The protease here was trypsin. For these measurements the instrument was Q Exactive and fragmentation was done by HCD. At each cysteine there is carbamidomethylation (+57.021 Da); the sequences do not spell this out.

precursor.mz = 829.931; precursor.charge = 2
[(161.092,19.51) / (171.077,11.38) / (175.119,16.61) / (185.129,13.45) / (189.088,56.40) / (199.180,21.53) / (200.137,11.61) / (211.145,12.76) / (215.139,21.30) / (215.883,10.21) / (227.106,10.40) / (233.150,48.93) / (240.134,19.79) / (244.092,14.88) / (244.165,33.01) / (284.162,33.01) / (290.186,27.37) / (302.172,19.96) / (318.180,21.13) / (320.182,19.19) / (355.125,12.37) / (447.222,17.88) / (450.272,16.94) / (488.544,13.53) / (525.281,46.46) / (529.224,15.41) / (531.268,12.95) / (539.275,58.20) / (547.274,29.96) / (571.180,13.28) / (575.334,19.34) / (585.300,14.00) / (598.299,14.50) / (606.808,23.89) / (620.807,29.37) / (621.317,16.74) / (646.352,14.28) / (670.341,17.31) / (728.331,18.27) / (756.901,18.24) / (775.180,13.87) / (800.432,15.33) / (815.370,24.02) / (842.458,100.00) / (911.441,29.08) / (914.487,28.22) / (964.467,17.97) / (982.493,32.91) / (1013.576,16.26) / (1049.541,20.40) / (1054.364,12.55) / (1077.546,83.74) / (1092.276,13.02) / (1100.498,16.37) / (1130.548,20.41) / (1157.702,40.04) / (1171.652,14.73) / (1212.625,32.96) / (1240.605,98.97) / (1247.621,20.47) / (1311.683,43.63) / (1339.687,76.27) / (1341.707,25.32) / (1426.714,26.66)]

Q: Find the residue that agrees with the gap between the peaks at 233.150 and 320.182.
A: The residue matching the gap of 87.032 is serine (S), residue mass 87.032.

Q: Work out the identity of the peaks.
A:
- 1240.605: b10+
- 1077.546: b9+
- 1339.687: b11+
- 539.275: b9++
- 233.150: y2+
- 1311.683: a11+
- 244.165: a3+
- 620.807: b10++
- 914.487: b8+
- 1426.714: b12+
- 215.139: y2-H2O+
- 302.172: y3-H2O+
- 575.334: b5+
- 320.182: y3+
- 670.341: b11++
- 800.432: b7+
- 185.129: b2+

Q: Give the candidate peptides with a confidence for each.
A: {"LASFRPQNYYVSTL": "99%"}

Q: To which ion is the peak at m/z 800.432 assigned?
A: What appears at m/z 800.432 is b7+, namely the first 7 residues (LASFRPQ), charge 1+.

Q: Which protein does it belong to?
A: Uncharacterized protein (aq_199, O66578), residues 11 to 24.

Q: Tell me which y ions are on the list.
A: y2 and y3.

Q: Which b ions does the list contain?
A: b2, b5, b7, b8, b9, b10, b11 and b12.